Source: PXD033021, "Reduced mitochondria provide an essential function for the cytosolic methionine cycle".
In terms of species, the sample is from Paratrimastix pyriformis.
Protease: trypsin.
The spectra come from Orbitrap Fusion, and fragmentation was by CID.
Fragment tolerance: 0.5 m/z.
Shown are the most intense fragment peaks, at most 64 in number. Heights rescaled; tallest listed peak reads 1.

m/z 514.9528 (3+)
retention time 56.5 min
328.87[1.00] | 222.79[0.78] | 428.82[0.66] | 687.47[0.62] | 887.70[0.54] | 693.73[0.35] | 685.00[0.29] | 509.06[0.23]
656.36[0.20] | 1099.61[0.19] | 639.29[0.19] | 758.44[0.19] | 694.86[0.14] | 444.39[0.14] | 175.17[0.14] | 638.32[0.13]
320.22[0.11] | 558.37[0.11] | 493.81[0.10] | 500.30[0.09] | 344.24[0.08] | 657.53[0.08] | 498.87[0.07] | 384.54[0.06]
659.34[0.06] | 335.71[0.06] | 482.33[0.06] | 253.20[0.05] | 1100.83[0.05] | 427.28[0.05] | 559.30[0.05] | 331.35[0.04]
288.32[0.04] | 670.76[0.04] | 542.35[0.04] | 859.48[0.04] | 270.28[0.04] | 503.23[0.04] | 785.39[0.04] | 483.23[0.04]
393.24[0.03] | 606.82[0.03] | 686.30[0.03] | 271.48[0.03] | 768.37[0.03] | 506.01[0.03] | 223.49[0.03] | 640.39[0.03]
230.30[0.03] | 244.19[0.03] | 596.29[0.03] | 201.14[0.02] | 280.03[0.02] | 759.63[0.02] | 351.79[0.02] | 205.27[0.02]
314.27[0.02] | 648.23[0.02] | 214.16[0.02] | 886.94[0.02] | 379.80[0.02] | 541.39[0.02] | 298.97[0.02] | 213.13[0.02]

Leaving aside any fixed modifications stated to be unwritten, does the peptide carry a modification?
Yes - a TMT 6/10/11-plex tag on the N-terminus.

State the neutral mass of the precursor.
With 1.00728 as the proton mass, (m/z − 1.00728) × 3 = 1541.837 Da.

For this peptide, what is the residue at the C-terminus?
R, arginine.

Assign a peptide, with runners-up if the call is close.
[TMT6plex]-TINEAEPDLRR
Confidence: 0.99
Other contenders: none in contention

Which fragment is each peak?
175.17 is y1; 656.36 is y5; 328.87 is y5(2+); 785.39 is y6; 393.24 is y6(2+); 428.82 is y7(2+); 558.37 is b3; 687.47 is b4; 344.24 is b4(2+); 758.44 is b5; 887.70 is b6; 685.00 is b10(2+); 314.27 is y2-NH3; 222.79 is y3(2+) or b2(2+); 444.39 is y3 or b2; 1099.61 is y9 or b8; 509.06 is p-H2O(3+); 657.53 is y5 isotope; 759.63 is b5 isotope